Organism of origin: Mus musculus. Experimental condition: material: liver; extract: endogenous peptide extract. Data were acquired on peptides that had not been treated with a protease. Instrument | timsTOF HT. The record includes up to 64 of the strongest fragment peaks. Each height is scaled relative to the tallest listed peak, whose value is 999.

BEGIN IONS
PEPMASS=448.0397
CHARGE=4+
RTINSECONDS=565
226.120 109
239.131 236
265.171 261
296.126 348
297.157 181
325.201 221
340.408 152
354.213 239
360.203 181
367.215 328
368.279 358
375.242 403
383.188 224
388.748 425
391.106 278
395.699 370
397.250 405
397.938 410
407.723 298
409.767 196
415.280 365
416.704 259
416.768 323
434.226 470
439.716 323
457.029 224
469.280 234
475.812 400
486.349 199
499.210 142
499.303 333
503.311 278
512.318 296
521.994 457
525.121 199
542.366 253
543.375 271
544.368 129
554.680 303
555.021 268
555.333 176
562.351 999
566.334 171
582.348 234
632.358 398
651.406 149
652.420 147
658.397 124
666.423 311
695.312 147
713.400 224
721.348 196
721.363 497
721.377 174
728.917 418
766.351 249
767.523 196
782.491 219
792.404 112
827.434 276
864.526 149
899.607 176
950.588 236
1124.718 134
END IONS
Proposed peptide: KPQAIKPKMPKGPKLK [90%]
Modifications: none
Molecular formula: C83H149N23O18S
Calculated monoisotopic mass: 1788.1172 Da
Bond coverage: 5 of 15
Precursor neutral mass: 1788.130 Da
Order not shown by the fragments: K1-P2, A4-K6, P7-M9, P10-K11, G12-K16
Peaks accounted for: {"325.201": "b6-17^2+", "354.213": "b3", "375.242": "y10^3+", "521.994": "y14^3+", "542.366": "y5", "562.351": "y10^2+", "666.423": "b6", "767.523": "y7", "782.491": "y14^2+"}